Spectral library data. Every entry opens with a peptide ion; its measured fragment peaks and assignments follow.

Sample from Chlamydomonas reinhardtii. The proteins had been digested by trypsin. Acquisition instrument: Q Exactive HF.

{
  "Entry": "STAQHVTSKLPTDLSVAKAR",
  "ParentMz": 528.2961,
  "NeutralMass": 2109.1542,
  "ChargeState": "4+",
  "peak_list": [[116.0711, 3], [129.1026, 9], [143.0819, 3], [147.1128, 3], [161.0934, 4, "a2"], [175.1194, 9, "y1"], [178.0534, 12], [210.0257, 38], [237.1363, 3, "int. HV"], [242.1129, 3, "b3-H2O"], [244.0988, 4], [246.1628, 6], [296.1245, 4, "int. PTD-H2O"], [299.1713, 5], [314.1349, 12, "int. PTD"], [316.1992, 4, "y6²⁺"], [322.1882, 4], [337.1629, 5, "int. AQH"], [353.2091, 7, "y10³⁺"], [356.1793, 4], [374.2535, 6, "y3"], [379.1220, 5], [393.0605, 4], [397.1394, 4], [404.2274, 19], [427.2224, 6, "int. LPTD"], [430.2637, 8, "int. TSKL"], [436.2314, 5, "int. AQHV"], [445.2903, 42, "y4"], [451.2166, 5], [455.7526, 8], [472.2862, 5], [480.7821, 12, "y9²⁺"], [491.2785, 4], [495.7736, 100], [497.2419, 6], [503.2965, 26], [509.2934, 15], [518.2776, 7, "b10-H2O²⁺"], [519.2499, 9], [525.2426, 9, "b5"], [530.0997, 24], [537.2803, 4], [544.3519, 53, "y5"], [553.3112, 3], [585.8439, 5, "y11²⁺"], [606.3014, 4, "b6-H2O"], [614.2955, 12], [616.3754, 10], [624.3084, 22, "b6"], [631.3907, 62, "y6"], [643.4173, 6], [648.3876, 5], [692.3400, 9], [711.3454, 30], [725.3625, 12, "b7"], [731.4042, 44], [744.4748, 28, "y7"], [752.3974, 10], [812.3947, 27, "b8"], [828.4230, 16], [859.5001, 44, "y8"], [960.5460, 47, "y9"], [1057.6011, 91, "y10"]]
}
Reliability: 99%

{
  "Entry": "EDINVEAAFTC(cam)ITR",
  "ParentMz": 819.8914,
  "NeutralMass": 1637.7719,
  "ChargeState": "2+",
  "peak_list": [[136.0752, 1], [175.1185, 1, "y1"], [178.0525, 1], [186.1230, 1, "int. NV-CO"], [210.0250, 6], [210.2729, 2], [214.1196, 1, "int. NV"], [228.1332, 4, "int. IN"], [245.0764, 2, "b2"], [248.1591, 1], [304.7910, 2], [338.5693, 2], [343.1582, 2, "int. DIN"], [452.4721, 3], [460.2346, 3], [549.2780, 5, "y4"], [784.7539, 14], [797.3946, 10, "y6"], [801.7695, 18], [802.7487, 8], [868.4323, 13, "y7"], [939.4679, 48, "y8"], [1068.5150, 100, "y9"], [1167.5828, 20, "y10"], [1221.2924, 15], [1281.6223, 15, "y11"]]
}
Reliability: 99%

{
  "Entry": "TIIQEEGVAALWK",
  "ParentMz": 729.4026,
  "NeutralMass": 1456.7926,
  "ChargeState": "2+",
  "peak_list": [[120.0812, 2], [123.0806, 2], [136.0757, 5], [147.1130, 2, "y1"], [159.0923, 3, "immonium W"], [175.1190, 5], [178.0534, 4], [183.1494, 2], [187.1097, 1], [187.1441, 19, "a2"], [205.0978, 3], [207.1131, 2], [210.0253, 14], [211.1441, 2], [212.0197, 1], [215.1393, 15, "b2"], [235.1081, 3], [241.0816, 1], [242.1508, 6, "int. VAA"], [304.7855, 7], [333.1916, 7, "y2"], [440.2143, 4], [446.2766, 4, "y3"], [482.2552, 3], [517.3161, 7, "y4"], [533.1317, 4], [557.2881, 5, "y10-NH3²⁺"], [588.3542, 8, "y5"], [597.2610, 8], [606.3067, 5], [656.8784, 10], [658.8599, 59], [660.8494, 18], [674.8919, 100], [676.8897, 39], [711.3627, 11], [744.4377, 22, "y7"], [787.2679, 7], [857.5219, 9], [867.4553, 45], [931.4581, 56], [1002.5260, 23, "y9"], [1113.5544, 19, "y10-NH3"]]
}
Reliability: 99%

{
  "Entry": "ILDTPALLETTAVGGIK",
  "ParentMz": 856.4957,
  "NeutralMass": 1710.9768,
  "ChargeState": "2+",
  "peak_list": [[120.0810, 1], [129.1024, 2, "y1-H2O"], [136.0759, 2], [147.1128, 1, "y1"], [169.0975, 3, "int. PA"], [175.1189, 2], [199.1807, 8, "a2"], [209.5883, 2], [210.0254, 6], [217.0822, 3, "int. DT"], [219.1145, 2], [227.1753, 6, "b2"], [282.1808, 6, "int. PAL"], [304.7832, 2], [312.1528, 2, "int. LDT-H2O"], [330.1642, 1, "int. LDT"], [342.2043, 7, "b3"], [374.2404, 8, "y4"], [385.1733, 1, "int. DTPA"], [395.2643, 2, "int. PALL"], [430.2159, 1], [436.2484, 1], [443.2471, 2, "b4"], [473.3069, 7, "y5"], [480.2466, 2], [497.2397, 4], [498.2622, 2], [544.3431, 3, "y6"], [645.3911, 5, "y7"], [678.3906, 5], [746.4436, 10, "y8"], [779.4183, 5], [803.7571, 6], [875.4794, 41, "y9"], [988.5670, 61, "y10"], [1101.6467, 28, "y11"], [1128.0726, 9], [1269.7371, 100, "y13"]]
}
Reliability: 99%

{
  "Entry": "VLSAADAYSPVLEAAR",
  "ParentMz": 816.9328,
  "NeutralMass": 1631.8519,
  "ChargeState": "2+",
  "peak_list": [[129.1024, 1], [136.0758, 2, "immonium Y"], [157.1336, 1], [159.0771, 2, "int. SA"], [175.1192, 4, "y1"], [178.0529, 2], [185.1282, 1], [185.1653, 5, "a2"], [210.0255, 6], [213.1596, 4, "b2"], [230.1133, 2, "int. SAA"], [258.1079, 1, "int. AAD"], [282.1796, 4, "b3-H2O"], [299.0621, 4], [299.1732, 2], [313.1863, 3], [317.1923, 3, "y3"], [343.1962, 1, "int. LSAA"], [345.1401, 3, "int. SAAD"], [353.2196, 2, "b4-H2O"], [355.0689, 6], [359.0314, 1], [384.2614, 1], [398.1646, 2], [399.2340, 1], [409.2192, 2], [447.1856, 2], [453.2413, 2], [497.2397, 2], [500.2131, 2], [504.2067, 1], [520.2522, 2], [538.2634, 15], [554.3372, 2], [566.2435, 2], [579.2376, 2], [598.3655, 6], [610.2951, 3], [674.2458, 2], [685.3966, 11], [723.8670, 3], [752.3697, 4], [755.4442, 29, "y7"], [763.3931, 3], [764.7413, 3], [780.7728, 57], [782.7543, 39], [798.4805, 7], [798.7836, 93], [800.7560, 28], [834.8025, 4], [842.4731, 58, "y8"], [869.5157, 15], [984.5483, 24], [1005.5395, 82, "y9"], [1076.5767, 66, "y10"], [1093.5649, 35], [1147.6002, 18], [1191.6016, 100, "y11"], [1202.5518, 41], [1262.6298, 56, "y12"], [1315.6957, 35], [1333.6624, 19, "y13"], [1420.7000, 64, "y14"]]
}
Reliability: 99%